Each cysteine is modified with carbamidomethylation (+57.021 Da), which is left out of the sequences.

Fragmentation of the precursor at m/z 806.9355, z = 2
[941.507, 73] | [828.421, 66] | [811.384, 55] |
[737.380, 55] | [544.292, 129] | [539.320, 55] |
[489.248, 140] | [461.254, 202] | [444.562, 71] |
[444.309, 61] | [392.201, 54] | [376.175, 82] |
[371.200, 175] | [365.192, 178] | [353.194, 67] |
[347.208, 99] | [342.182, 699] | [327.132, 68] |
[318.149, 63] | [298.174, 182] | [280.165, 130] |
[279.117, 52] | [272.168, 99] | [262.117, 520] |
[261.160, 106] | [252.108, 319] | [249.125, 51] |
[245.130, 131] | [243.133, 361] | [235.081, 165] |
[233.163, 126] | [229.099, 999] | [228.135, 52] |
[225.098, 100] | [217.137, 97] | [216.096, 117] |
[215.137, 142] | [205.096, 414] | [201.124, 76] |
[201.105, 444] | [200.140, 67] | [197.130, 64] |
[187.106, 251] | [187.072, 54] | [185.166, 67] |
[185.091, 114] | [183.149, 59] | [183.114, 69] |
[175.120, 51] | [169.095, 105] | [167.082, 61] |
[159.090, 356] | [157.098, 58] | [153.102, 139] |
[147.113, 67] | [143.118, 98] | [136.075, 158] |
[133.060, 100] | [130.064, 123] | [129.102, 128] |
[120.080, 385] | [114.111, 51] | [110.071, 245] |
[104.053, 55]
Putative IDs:
1. FGGLPSLIQDTLHSK (probable)
Chemical formula: C73H117N19O22
Calculated monoisotopic mass: 1611.8621 Da
Explained intensity: 26%
Bonds covered: 6 of 14
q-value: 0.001
Measured neutral mass: 1611.856 Da
Residues whose order the peaks leave open: F1-G2, L4-L7, Q9-L12, H13-S14
Interpreted peaks: [(110.071, "Imm-H"), (120.080, "Imm-F"), (129.102, "y(1)-H2O"), (147.113, "y(1)"), (205.096, "b(2)"), (228.135, "internal GGL"), (262.117, "b(3)"), (280.165, "internal LPS-H2O"), (298.174, "internal LPS"), (353.194, "y(3)-H2O"), (371.200, "y(3)"), (539.320, "internal PSLIQ"), (811.384, "y(7)-NH3"), (828.421, "y(7)"), (941.507, "y(8)")]

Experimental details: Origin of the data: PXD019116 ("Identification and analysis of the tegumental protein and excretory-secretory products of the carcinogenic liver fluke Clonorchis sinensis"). The study's record names Rattus norvegicus and Clonorchis sinensis. The sample: time: adult stage. Enzyme: trypsin. Mass spectrometer used: LTQ Orbitrap Elite.